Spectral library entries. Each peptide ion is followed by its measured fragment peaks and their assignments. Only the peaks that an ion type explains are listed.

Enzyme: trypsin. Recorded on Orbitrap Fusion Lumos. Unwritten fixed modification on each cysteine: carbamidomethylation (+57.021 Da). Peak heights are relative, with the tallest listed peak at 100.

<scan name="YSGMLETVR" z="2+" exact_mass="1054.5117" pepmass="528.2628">
<MZ>104.052 136.076 158.093 161.074 175.119 189.070 201.122 223.107 233.092 251.102 274.187 276.102 290.113 308.124 358.210 375.234 486.264 487.247 504.277 617.361 748.402 788.401 805.423 874.450 892.454</MZ>
<abundance>3 85 1 2 11 1 2 35 4 13 2 3 18 11 2 12 2 1 22 39 11 1 100 5 77</abundance>
<annotation>"M immonium" "Y immonium" "y_1-NH3" "GM-CO internal" "y_1" "GM internal" "TV internal" "a_2" "b_2-H2O" "b_2" "y_2" "SGM internal" "b_3-H2O" "b_3" "y_3-NH3" "y_3" "y_4-H2O" "y_4-NH3" "y_4" "y_5" "y_6" "y_7-NH3" "y_7" "y_8-H2O" "y_8"</annotation>
</scan>
Confidence in the match: 99%

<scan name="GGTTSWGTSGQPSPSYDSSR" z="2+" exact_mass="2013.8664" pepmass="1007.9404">
<MZ>158.092 159.091 167.081 175.119 185.091 198.086 216.096 274.117 299.136 349.183 386.166 464.206 572.250 627.274 714.305 811.359 898.385 977.428 995.440 1180.515 1267.548 1368.601 1407.610 1425.615</MZ>
<abundance>3 4 2 13 5 4 3 2 6 20 5 5 4 3 4 26 7 12 100 20 22 14 4 26</abundance>
<annotation>"y_1-NH3" "W immonium" "PS-H2O internal" "y_1" "PS internal" "b_3-H2O" "b_3" "SW internal" "b_4-H2O" "y_3" "b_5-H2O" "y_4" "b_6-H2O" "y_5" "y_6" "y_7" "y_8" "y_9-H2O" "y_9" "y_11" "y_12" "y_13" "y_14-H2O" "y_14"</annotation>
</scan>
Confidence in the match: 99%

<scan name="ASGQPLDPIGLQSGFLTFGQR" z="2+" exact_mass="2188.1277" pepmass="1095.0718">
<MZ>101.070 131.081 159.076 175.119 183.149 186.087 198.088 211.144 213.087 268.164 273.119 326.172 344.155 360.199 381.251 507.268 554.289 608.315 651.306 669.320 721.398 925.481 1012.516 1140.577 1253.660 1292.660 1310.676 1311.690 1520.814</MZ>
<abundance>4 4 12 6 17 9 3 10 3 7 6 48 10 7 4 6 4 11 4 3 6 16 27 20 6 4 30 33 100</abundance>
<annotation>"Q immonium" "a_2" "b_2" "y_1" "PL-CO internal" "GQ internal" "b_3-H2O" "PL internal" "DP internal" "PIG internal" "SGQ internal" "PLD internal" "b_4" "y_3" "PIGL internal" "y_4" "b_6" "y_5" "b_7-H2O" "b_7" "y_6" "y_8" "y_9" "y_10" "y_11" "y_12-H2O" "y_12" "y_12 iso1" "y_14"</annotation>
</scan>
Confidence in the match: 99%

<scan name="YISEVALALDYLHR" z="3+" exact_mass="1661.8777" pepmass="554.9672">
<MZ>102.055 110.071 136.076 157.133 171.113 173.128 175.119 185.128 189.087 201.123 217.082 229.119 249.160 277.155 312.177 316.149 387.187 408.722 425.262 444.243 536.297 588.326 686.333 703.351 816.435 887.475 1000.555 1071.587</MZ>
<abundance>2 3 100 3 4 6 9 2 6 4 25 2 45 5 5 17 12 2 4 2 2 22 3 25 27 49 20 22</abundance>
<annotation>"E immonium" "H immonium" "Y immonium" "AL-CO internal" "VA internal" "IS-CO internal" "y_1" "AL internal" "SE-CO internal" "IS internal" "SE internal" "EV internal" "a_2" "b_2" "y_2" "SEV internal" "SEVA internal" "y_6^2" "y_3" "y_7^2" "y_9^2" "y_4" "y_5-NH3" "y_5" "y_6" "y_7" "y_8" "y_9"</annotation>
</scan>
Confidence in the match: 99%